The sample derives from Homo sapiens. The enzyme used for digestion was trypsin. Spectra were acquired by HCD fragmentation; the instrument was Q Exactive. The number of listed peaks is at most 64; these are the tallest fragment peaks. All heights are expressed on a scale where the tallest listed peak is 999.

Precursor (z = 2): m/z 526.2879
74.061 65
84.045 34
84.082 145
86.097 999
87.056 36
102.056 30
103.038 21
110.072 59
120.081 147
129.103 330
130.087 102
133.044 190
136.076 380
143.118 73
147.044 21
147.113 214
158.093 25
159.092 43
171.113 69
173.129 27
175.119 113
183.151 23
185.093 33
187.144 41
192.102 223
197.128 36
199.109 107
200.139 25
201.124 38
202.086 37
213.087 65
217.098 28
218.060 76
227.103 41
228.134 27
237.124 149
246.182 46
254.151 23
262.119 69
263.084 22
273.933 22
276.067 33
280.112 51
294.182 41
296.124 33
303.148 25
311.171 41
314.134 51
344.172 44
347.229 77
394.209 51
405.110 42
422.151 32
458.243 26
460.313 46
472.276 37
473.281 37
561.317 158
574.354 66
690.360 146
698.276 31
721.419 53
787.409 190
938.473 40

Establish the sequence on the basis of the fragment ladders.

Precursor at m/z 526.2879 and 2+, hence neutral mass 1050.561 Da.

In the y series, reading runs from the C-terminus and begins at water plus a proton (19.018):
y1 147.113: +128.095 = K
y2 246.182: +99.069 = V
y3 347.229: +101.047 = T
y4 460.313: +113.084 = L/I
y5 574.354: +114.041 = N
y6 721.419: +147.065 = F
y8 938.473: +217.054 = a gap that may be C(+57.02) + G (this step gives no order)
The last y ion falls 113.10 short of MH+, which corresponds to L/I

Combined: L[217.054 Da]FNLTVK. These steps give only the mass of each gap. Leu and Ile weigh the same, so both are written L.

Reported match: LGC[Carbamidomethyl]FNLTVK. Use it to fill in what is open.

GC[Carbamidomethyl] accounts for the 217.054 gap (calc. 217.052).
Whole peptide: calculated 1050.553 Da, measured 1050.561.

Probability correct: 0.99
Marked peaks: 74.061: imm. T; 84.082: imm. K-NH3; 86.097: imm. L/I; 87.056: imm. N; 120.081: imm. F; 129.103: y1-H2O; 130.087: y1-NH3; 133.044: imm. C(cam); 143.118: a2; 147.113: y1; 171.113: b2; 246.182: y2; 303.148: a3; 347.229: y3; 422.151: int. C[Carbamidomethyl]FN; 460.313: y4; 574.354: y5; 721.419: y6; 938.473: y8